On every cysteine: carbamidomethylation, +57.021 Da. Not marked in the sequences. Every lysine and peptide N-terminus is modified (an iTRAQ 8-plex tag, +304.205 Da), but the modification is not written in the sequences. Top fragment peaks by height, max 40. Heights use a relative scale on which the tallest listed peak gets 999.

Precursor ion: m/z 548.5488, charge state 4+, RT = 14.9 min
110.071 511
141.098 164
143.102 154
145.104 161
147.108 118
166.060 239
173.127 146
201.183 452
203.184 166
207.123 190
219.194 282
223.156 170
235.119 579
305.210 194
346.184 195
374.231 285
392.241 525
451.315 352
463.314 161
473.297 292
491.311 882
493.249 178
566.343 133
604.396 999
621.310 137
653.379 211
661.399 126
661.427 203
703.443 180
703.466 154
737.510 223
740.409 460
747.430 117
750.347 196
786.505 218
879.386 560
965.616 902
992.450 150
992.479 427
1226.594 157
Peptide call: KLDPHIEEQFGGGR
Certainty: firm
Could also be: -
Modified residues: only the fixed ones; Theoretical neutral mass: 2190.2007 Da; Precursor mass error: -15.8 ppm; Intensity explained: 31%; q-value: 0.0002; Neutral mass: 2190.166 Da
Matched peaks: 110.071 -> Imm-H, 305.210 -> intact tag, 346.184 -> y4, 493.249 -> y5, 621.310 -> y6, 737.510 -> b1, 750.347 -> y7, 879.386 -> y8, 965.616 -> b3, 992.479 -> y9, 1226.594 -> y11
Probable co-eluting peptide: SVIVTVSSDK, 3+, precursor 548.32. Ions: 451.315 -> y1, 491.311 -> b2, 566.343 -> y2, 604.396 -> b3, 653.379 -> y3, 703.466 -> b4, 740.409 -> y4

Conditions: Species of origin: Arachis hypogaea. Sample details: run type: fraction series; material: shell; extract: high-pH reversed-phase peptide fraction; itraq channels: mixed treatment conditions. Digestion was done with trypsin. The measurements were made on TripleTOF 5600.